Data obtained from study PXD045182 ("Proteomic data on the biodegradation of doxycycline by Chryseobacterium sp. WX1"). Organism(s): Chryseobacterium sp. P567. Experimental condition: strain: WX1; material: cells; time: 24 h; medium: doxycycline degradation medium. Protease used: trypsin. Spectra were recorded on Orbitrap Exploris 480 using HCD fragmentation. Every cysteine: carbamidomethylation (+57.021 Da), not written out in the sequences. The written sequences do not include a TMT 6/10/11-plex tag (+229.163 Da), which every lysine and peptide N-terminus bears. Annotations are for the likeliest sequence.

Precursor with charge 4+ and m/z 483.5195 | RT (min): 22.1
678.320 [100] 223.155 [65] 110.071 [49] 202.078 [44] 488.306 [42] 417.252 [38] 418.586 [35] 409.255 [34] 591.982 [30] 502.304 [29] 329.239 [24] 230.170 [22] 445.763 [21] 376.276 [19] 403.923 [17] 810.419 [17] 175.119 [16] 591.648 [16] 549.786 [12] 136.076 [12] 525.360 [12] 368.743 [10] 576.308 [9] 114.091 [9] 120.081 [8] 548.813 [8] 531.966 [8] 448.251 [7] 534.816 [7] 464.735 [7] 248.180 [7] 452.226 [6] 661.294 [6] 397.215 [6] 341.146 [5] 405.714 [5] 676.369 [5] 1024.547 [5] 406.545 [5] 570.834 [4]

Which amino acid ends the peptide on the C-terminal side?
That is arginine (R).

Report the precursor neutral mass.
1930.049 Da, from (m/z − 1.00728) × 4.

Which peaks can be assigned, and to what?
175.119 y1 | 448.251 y4 | 576.308 y5 | 810.419 y7 | 405.714 y7^2 | 1024.547 y9 | 329.239 b1 | 525.360 b3 | 110.071 Imm-H | 230.170 intact tag

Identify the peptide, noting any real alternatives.
VPVMNHTIPHQTTAR
Estimated probability: 0.99

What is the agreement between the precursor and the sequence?
The error is +4.1 ppm relative to the theoretical m/z of 483.5175.

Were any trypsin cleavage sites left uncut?
No.

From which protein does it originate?
Small ribosomal subunit protein uS5 (rpsE, A0A1Z3W7G6, Chryseobacterium indologenes), residues 80 to 94; number of other genes with the same peptide: 1.

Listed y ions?
y1, y4, y5, y7 and y9.